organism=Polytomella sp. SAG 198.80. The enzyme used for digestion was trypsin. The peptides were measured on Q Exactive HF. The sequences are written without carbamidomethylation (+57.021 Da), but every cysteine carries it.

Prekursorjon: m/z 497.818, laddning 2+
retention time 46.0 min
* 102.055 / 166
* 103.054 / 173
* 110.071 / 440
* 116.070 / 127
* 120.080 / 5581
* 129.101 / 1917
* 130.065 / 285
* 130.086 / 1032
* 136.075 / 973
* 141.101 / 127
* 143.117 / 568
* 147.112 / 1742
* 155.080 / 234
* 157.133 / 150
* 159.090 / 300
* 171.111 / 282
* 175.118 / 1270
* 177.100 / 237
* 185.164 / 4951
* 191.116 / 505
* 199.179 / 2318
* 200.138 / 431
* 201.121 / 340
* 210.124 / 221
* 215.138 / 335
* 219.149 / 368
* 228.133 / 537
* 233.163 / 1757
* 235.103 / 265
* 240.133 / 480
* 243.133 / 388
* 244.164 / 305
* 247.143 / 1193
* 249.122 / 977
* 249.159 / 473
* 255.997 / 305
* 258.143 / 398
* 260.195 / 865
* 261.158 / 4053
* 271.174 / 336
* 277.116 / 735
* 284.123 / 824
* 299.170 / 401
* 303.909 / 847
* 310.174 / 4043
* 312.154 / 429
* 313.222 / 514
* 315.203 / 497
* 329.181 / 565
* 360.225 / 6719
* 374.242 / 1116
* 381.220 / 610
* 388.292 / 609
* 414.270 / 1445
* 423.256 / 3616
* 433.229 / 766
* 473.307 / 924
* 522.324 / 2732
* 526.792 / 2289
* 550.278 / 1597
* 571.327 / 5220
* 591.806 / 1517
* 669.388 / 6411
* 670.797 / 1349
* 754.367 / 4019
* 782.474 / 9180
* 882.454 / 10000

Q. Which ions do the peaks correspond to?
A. [(147.112, "y1 +K"), (310.174, "y2 +Y"), (423.256, "y3 +L"), (522.324, "y4 +V"), (669.388, "y5 +F"), (782.474, "y6 +I"), (473.307, "b4"), (129.101, "y1-H2O"), (130.086, "y1-NH3"), (185.164, "a2"), (360.225, "internal IFV"), (374.242, "internal IIF"), (120.080, "immonium F"), (136.075, "immonium Y")]

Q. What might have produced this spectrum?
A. VIIFVLYK (0.99)

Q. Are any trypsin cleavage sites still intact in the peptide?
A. The peptide contains none.

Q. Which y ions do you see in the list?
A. y1, y2, y3, y4, y5 and y6.